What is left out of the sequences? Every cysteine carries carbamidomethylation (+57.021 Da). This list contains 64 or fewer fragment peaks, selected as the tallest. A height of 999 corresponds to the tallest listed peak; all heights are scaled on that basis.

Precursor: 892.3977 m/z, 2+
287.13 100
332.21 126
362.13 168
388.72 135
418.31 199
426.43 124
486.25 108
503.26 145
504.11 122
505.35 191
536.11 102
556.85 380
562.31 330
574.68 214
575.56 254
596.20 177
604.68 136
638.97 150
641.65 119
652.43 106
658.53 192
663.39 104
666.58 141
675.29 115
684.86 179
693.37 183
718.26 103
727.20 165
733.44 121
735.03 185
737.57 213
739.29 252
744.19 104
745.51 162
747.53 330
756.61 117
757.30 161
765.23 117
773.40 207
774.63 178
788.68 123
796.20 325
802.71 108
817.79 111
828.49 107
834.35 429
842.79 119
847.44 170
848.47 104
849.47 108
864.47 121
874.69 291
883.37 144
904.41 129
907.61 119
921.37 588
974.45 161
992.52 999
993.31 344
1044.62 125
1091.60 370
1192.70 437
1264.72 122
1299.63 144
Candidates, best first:
* SSMTNATVASSNAGSGGER, probability 99%
Formula: C67H114N24O31S
Bond coverage: 9 of 18
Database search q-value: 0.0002
Measured neutral mass: 1782.781 Da
Order not shown by the fragments: S1-A6, N12-A13, G16-R19
Peaks accounted for: 418.31 y4 | 503.26 b5-H2O | 505.35 y5 | 562.31 y6 | 675.29 b7-H2O | 693.37 b7 | 747.53 y8 | 834.35 y9 | 883.37 precursor-H2O++ | 904.41 y10-NH3 | 921.37 y10 | 992.52 y11 | 1091.60 y12 | 1192.70 y13

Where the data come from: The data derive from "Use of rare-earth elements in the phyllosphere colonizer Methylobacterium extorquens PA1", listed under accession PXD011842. Organism of origin: Methylorubrum extorquens PA1. The sample: strain: PA1; material: bacterial cells. The proteins were cleaved with trypsin. The mass spectrometer used was Orbitrap Fusion, with HCD as the fragmentation method. The fragment scans are low resolution (about ±0.5 m/z).